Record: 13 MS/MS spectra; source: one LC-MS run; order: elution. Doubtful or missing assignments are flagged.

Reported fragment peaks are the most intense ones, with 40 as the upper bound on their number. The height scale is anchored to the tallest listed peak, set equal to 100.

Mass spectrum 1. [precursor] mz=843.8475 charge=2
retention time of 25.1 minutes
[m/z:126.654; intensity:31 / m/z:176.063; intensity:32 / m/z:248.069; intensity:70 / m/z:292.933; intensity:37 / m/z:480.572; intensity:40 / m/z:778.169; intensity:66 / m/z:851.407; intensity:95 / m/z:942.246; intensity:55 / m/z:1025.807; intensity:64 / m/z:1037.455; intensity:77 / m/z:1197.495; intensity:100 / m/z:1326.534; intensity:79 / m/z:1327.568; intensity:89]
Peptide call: SC(cam)IEC(cam)GESSQTIC(cam)R 0.90
Assigned peaks: 1197.495: y10 | 851.407: y7 | 1326.534: y11 | 1037.455: y9 | 248.069: b2

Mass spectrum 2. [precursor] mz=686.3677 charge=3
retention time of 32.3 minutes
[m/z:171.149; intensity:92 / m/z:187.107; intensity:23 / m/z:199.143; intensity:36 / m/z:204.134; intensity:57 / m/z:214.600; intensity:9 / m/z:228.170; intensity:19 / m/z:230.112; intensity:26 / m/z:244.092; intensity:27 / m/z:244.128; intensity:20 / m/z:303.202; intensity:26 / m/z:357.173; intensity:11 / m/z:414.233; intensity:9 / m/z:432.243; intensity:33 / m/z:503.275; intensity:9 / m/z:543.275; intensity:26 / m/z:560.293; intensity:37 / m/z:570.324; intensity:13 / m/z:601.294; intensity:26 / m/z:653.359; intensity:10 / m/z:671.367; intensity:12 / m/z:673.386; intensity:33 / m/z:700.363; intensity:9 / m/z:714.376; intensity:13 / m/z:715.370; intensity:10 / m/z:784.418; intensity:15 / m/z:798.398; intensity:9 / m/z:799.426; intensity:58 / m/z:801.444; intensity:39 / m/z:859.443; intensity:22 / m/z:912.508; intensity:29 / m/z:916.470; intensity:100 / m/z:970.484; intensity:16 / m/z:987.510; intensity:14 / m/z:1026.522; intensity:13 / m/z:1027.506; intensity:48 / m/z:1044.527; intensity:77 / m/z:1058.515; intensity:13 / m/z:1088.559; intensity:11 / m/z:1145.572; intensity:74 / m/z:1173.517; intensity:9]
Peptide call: no reliable match

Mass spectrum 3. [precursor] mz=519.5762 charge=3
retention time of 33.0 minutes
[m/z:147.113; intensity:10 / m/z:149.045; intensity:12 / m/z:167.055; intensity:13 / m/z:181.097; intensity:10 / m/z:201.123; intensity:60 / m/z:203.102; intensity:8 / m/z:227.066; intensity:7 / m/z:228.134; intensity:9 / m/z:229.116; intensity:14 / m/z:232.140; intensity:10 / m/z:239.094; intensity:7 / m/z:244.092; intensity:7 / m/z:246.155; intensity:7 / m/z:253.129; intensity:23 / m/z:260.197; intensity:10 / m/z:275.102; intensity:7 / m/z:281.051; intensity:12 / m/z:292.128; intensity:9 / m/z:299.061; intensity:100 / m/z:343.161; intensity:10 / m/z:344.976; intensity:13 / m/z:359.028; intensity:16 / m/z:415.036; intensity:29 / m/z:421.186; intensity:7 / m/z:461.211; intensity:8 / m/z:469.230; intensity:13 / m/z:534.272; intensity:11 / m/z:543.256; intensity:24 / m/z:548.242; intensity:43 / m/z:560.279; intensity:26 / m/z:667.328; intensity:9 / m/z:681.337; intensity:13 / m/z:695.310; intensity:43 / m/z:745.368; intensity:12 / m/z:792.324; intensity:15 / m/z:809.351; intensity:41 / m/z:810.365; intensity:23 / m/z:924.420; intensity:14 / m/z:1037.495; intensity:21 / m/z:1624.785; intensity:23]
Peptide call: HIEYM(ox)AQEYDLK at M+1 0.50
Assigned peaks: 543.256: b4 | 147.113: y1 | 260.197: y2 | 667.328: y5

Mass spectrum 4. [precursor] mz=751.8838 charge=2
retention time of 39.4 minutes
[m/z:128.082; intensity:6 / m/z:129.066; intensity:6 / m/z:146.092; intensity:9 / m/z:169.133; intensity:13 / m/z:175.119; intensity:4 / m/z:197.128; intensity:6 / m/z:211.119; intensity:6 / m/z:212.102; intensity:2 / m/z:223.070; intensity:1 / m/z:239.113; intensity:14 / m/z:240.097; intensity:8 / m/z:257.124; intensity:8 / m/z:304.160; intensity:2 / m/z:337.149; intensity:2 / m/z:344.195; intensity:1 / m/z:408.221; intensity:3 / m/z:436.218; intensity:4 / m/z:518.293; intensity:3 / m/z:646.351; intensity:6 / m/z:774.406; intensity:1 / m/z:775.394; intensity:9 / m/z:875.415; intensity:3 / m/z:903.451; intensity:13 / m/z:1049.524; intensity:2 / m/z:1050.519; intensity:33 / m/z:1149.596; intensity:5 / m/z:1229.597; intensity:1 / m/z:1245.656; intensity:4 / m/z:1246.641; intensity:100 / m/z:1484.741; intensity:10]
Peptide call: QQPVFQQ(deam)QTLER 0.65; alternatively QQPVFQ(deam)QQTLER 0.30
Same sequence; the site is what is uncertain.
Assigned peaks, assuming the first: 1246.641: y10 | 1050.519: y8 | 239.113: b2-H2O | 169.133: internal PV-CO | 903.451: y7 | 775.394: y6 | 240.097: b2-NH3 | 257.124: b2 | 197.128: internal PV | 646.351: y5 | 1149.596: y9 | 436.218: b4-NH3 | 175.119: y1 | 518.293: y4 | 337.149: b3-NH3 | 304.160: y2 | 344.195: internal PVF

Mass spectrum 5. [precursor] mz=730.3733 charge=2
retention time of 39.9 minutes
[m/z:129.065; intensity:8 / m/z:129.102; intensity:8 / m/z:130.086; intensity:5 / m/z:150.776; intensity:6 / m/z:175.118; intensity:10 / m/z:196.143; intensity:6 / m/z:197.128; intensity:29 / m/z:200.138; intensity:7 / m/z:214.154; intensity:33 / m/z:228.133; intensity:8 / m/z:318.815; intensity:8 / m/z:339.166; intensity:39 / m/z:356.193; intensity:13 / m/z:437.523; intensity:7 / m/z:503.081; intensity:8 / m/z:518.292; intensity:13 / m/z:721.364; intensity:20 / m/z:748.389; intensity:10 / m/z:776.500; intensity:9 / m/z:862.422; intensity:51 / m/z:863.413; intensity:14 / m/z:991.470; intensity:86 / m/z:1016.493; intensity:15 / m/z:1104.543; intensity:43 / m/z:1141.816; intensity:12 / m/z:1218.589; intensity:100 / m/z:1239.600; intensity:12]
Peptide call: QLNIENTETIER 0.99
Assigned peaks: 1218.589: y10 | 991.470: y8 | 862.422: y7 | 1104.543: y9 | 339.166: b3-NH3 | 214.154: a2 | 721.364: prec-H2O^2+ | 356.193: b3 | 518.292: y4 | 175.118: y1 | 748.389: y6 | 228.133: internal LN | 200.138: internal LN-CO

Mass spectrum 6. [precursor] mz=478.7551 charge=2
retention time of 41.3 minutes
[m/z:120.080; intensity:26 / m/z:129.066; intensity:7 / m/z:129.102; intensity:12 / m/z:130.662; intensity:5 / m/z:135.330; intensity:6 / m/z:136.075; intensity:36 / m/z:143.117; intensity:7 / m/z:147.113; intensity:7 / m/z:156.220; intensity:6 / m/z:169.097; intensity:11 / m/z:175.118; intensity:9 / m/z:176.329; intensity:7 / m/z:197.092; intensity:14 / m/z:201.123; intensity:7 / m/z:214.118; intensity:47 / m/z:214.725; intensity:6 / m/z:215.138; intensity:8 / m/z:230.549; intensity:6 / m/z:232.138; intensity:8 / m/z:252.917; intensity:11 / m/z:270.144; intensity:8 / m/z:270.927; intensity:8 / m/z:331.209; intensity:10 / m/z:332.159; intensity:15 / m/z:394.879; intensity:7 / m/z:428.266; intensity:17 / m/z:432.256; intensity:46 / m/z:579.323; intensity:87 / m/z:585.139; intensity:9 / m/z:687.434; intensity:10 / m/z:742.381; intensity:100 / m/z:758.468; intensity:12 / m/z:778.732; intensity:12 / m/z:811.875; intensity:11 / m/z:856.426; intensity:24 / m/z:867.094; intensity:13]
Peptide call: VNYFTVGR at M+1 0.99
Assigned peaks: 742.381: y6 | 579.323: y5 | 214.118: b2 | 432.256: y4 | 136.075: immonium Y | 120.080: immonium F | 856.426: y7 | 197.092: b2-NH3 | 331.209: y3 | 175.118: y1 | 232.138: y2 | 201.123: internal TV

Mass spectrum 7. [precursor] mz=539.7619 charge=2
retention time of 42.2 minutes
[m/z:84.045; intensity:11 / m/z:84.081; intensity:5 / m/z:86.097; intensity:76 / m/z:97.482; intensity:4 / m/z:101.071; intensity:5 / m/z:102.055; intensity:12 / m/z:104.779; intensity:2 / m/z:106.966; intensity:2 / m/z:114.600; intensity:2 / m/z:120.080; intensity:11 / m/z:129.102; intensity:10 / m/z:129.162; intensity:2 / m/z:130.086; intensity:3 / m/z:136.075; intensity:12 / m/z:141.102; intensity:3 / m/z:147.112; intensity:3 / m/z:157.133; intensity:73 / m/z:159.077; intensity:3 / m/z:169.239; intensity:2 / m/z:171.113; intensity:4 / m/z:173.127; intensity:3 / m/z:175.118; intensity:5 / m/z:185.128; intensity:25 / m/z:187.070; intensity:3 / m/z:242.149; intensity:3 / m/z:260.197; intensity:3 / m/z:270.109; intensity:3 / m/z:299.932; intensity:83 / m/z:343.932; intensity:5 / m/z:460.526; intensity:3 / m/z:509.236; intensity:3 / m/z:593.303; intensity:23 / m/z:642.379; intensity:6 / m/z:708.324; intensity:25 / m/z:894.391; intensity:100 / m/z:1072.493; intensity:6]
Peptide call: ALGEDFD(cam)VR 0.70
Assigned peaks: 894.391: y7 | 86.097: immonium L/I | 157.133: a2 | 185.128: b2 | 708.324: y5 | 593.303: y4 | 102.055: immonium E | 120.080: immonium F | 84.045: immonium E-H2O | 175.118: y1 | 171.113: internal LG | 242.149: b3 | 187.070: internal GE | 159.077: internal GE-CO

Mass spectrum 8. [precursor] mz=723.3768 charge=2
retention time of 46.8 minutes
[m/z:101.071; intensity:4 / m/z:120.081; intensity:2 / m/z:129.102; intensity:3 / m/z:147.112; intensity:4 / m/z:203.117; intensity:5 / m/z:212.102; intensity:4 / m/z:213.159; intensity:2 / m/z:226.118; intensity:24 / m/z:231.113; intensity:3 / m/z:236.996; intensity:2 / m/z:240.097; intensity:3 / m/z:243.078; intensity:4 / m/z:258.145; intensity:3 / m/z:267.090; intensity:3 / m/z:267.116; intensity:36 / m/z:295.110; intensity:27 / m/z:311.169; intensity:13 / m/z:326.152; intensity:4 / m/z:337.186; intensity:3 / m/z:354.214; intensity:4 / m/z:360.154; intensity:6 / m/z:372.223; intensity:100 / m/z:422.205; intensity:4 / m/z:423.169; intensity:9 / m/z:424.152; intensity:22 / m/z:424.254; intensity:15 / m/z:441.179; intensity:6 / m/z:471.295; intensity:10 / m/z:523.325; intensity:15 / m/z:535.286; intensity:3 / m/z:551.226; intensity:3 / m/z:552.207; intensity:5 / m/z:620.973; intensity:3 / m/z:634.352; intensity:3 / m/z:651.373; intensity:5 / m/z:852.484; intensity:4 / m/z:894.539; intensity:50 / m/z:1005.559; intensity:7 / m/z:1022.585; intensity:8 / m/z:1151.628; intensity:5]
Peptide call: M(ox)FQ(deam)QPNVLVPQK 0.98
Assigned peaks: 372.223: y3 | 894.539: y8 | 267.116: a2 | 295.110: b2 | 226.118: internal QP | 424.152: b3 | 424.254: internal PNVL | 523.325: internal PNVLV | 311.169: internal PNV | 471.295: y4 | 1022.585: y9 | 1005.559: y9-NH3 | 360.154: b3-CH4SO | 1151.628: y10 | 552.207: b4 | 212.102: internal PN | 147.112: y1 | 101.071: immonium Q | 354.214: y3-H2O | 231.113: b2-CH4SO | 258.145: y2-NH3 | 129.102: y1-H2O | 213.159: internal VL | 120.081: immonium F

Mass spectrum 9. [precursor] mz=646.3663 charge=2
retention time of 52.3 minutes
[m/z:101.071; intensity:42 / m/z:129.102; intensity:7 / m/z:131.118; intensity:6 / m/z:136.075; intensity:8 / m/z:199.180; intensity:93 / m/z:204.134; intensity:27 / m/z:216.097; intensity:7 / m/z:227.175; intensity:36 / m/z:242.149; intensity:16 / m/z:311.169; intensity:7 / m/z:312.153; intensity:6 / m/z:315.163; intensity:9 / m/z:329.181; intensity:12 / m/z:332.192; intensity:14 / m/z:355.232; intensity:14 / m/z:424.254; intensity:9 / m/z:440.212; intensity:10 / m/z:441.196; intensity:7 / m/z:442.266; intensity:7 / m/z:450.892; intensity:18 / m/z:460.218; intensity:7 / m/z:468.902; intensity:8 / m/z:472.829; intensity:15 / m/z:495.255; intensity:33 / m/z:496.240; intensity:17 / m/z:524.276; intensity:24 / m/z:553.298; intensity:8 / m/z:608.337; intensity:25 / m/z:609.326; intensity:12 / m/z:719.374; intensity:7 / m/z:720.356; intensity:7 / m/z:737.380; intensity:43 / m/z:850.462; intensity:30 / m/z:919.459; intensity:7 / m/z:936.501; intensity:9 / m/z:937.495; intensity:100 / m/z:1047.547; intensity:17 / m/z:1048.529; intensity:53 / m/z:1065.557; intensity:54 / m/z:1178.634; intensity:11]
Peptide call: ILQSLQ(deam)IYQGK 0.90
Assigned peaks: 937.495: y8 | 199.180: a2 | 1065.557: y9 | 1048.529: y9-NH3 | 737.380: y6 | 101.071: immonium Q | 227.175: b2 | 495.255: y4 | 850.462: y7 | 204.134: y2 | 608.337: y5 | 524.276: y9-H2O^2+ | 1047.547: y9-H2O | 242.149: internal LQ | 332.192: y3 | 355.232: b3 | 329.181: internal LQS | 1178.634: y10 | 424.254: b4-H2O | 315.163: y3-NH3 | 136.075: immonium Y | 720.356: y6-NH3 | 311.169: internal LQS-H2O | 442.266: b4 | 216.097: internal QS | 129.102: y1-H2O

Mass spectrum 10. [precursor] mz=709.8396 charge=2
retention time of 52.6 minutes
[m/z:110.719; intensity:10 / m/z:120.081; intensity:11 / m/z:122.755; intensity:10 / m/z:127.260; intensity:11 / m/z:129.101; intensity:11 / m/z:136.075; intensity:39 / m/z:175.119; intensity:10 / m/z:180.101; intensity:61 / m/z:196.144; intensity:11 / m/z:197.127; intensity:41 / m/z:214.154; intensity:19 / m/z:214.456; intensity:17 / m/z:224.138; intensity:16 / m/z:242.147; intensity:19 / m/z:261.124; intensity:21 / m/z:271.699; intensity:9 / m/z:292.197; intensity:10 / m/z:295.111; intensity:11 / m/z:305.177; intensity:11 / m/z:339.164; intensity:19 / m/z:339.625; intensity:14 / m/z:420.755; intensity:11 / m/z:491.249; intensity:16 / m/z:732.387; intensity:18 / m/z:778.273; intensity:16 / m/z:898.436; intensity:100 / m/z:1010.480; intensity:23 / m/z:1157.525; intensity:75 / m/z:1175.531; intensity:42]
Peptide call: LM(ox)FYDLQGEGTK at M+1 0.85
Assigned peaks: 1157.525: y10 | 197.127: b2-CH4SO | 136.075: immonium Y | 1010.480: y9 | 261.124: b2 | 732.387: y7 | 491.249: y5 | 120.081: immonium F | 305.177: y3 | 129.101: y1-H2O

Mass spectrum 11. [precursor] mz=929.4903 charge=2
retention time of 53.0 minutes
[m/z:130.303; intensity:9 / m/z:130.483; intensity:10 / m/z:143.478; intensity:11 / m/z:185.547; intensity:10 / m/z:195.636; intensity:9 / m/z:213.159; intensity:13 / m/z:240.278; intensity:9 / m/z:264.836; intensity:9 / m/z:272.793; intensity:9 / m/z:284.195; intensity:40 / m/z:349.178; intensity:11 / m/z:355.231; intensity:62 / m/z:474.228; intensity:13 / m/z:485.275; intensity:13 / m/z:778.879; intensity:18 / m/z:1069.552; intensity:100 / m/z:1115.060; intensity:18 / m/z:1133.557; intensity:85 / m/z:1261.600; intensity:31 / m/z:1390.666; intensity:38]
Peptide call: VIAAIEQPQDVM(ox)VVSSR 0.90
Assigned peaks: 1069.552: y10-CH4SO | 1133.557: y10 | 355.231: b4 | 284.195: b3 | 1390.666: y12 | 1261.600: y11 | 778.879: y14-H2O^2+ | 213.159: b2 | 349.178: y3

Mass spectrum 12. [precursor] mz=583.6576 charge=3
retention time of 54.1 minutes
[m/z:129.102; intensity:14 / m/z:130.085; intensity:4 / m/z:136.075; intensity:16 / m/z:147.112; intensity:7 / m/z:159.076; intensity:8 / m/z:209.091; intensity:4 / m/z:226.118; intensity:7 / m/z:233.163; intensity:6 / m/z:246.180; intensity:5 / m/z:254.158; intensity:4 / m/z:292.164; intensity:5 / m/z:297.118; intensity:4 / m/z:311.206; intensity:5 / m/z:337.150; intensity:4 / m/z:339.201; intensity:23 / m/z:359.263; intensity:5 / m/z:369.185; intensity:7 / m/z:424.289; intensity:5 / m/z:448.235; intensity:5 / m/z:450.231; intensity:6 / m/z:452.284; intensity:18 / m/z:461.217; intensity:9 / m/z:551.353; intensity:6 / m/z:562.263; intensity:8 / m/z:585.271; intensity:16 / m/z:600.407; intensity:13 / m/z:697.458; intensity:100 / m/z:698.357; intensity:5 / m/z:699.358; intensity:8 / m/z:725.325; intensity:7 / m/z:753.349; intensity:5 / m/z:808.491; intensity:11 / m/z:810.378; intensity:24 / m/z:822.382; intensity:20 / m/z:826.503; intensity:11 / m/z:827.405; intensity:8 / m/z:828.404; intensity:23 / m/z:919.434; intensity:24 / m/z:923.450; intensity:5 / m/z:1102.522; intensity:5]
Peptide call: YKE(cam)GQFIEPGALIVK 0.65; alternatively (cam)-YKEGQFIEPGALIVK 0.05
Same sequence; the site is what is uncertain.
Assigned peaks, assuming the first: 697.458: y7 | 810.378: b6 | 339.201: internal PGAL | 452.284: internal PGALI | 136.075: immonium Y | 129.102: y1-H2O | 600.407: y6 | 826.503: y8 | 808.491: y8-H2O | 147.112: y1 | 226.118: internal PGA | 551.353: internal PGALIV | 450.231: a3 | 359.263: y3 | 246.180: y2 | 292.164: b2 | 923.450: b7 | 130.085: y1-NH3

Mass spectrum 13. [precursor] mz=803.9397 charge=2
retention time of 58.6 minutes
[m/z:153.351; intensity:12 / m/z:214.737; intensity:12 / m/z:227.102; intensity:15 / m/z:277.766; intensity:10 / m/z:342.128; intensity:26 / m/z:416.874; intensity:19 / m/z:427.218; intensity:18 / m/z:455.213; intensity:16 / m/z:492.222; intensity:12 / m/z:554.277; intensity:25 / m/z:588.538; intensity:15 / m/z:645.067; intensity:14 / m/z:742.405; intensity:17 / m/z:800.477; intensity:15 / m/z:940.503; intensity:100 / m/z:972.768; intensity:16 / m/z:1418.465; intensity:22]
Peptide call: PEDIVIPTPIQEQK 0.90
Assigned peaks: 940.503: y8 | 342.128: b3 | 554.277: b5 | 427.218: a4 | 742.405: y6 | 455.213: b4 | 227.102: b2

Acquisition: Material from Paramecium tetraurelia was analysed. Protease for the digest: trypsin. Mass spectrometer used: timsTOF Pro 2.